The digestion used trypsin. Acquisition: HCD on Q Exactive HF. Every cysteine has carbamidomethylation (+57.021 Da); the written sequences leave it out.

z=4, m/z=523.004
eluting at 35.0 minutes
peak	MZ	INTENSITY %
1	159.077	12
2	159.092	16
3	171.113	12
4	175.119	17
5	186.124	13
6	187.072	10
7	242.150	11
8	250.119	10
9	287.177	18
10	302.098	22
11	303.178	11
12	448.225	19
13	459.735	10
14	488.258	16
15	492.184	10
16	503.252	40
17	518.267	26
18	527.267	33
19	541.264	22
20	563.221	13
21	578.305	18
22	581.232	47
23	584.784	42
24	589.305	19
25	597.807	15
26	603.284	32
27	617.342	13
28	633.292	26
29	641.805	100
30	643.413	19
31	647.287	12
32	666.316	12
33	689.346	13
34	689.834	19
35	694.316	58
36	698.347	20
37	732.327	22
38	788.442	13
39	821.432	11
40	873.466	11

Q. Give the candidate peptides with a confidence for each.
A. EHGADALINYSTEDLRER 99%

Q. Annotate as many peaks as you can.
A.
- 159.077: AD-CO internal
- 175.119: y1
- 187.072: AD internal
- 287.177: y4++
- 459.735: y7++
- 492.184: b5-H2O
- 503.252: y8++
- 563.221: b6-H2O
- 581.232: b6
- 584.784: y9++
- 633.292: y10-NH3++
- 641.805: y10++
- 666.316: a7
- 689.346: y11-H2O++
- 689.834: y11-NH3++
- 694.316: b7
- 698.347: y11++
Probable co-eluting peptide: LRFEAFGCAGQASR, charge 3, m/z 523.92; its peaks: y5 518.267, y6 589.305, b5 617.342, b7 821.432